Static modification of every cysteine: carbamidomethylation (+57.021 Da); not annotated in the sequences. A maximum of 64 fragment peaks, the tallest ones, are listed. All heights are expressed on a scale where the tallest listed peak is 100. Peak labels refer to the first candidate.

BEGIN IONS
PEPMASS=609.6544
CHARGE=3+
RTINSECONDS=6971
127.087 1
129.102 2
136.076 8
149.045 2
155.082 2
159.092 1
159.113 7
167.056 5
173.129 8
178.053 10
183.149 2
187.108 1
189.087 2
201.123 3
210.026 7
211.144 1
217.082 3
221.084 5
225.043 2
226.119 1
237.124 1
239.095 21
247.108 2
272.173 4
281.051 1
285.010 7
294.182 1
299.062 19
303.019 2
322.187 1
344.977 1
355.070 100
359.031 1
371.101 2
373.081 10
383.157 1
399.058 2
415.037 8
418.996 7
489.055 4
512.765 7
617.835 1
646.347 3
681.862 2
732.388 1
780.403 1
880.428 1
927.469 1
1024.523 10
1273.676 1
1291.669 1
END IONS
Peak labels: 322.19 [y2 +FR] | 226.12 [y3 2+ +E] | 780.40 [y6 +NSK] | 927.47 [y7 +F] | 1024.52 [y8 +P] | 512.77 [y8 2+] | 617.84 [y10 2+ +PL] | 1291.67 [y11 +G] | 646.35 [y11 2+] | 681.86 [y12 2+ +A] | 732.39 [y13 2+ +T] | 201.12 [b2 +SL] | 1273.68 [y11-H2O] | 173.13 [a2] | 136.08 [imm(Y)]
Top hit: SLYTAGPLPFNSKEFR, 99%
Modified residues: none
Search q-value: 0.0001
Neutral mass: 1825.941 Da
Order not shown by the fragments: S1-L2, P7-L8, N11-K13, F15-R16

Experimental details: Origin (species): Arabidopsis thaliana. Proteolysis was carried out with trypsin. Instrument | Q Exactive.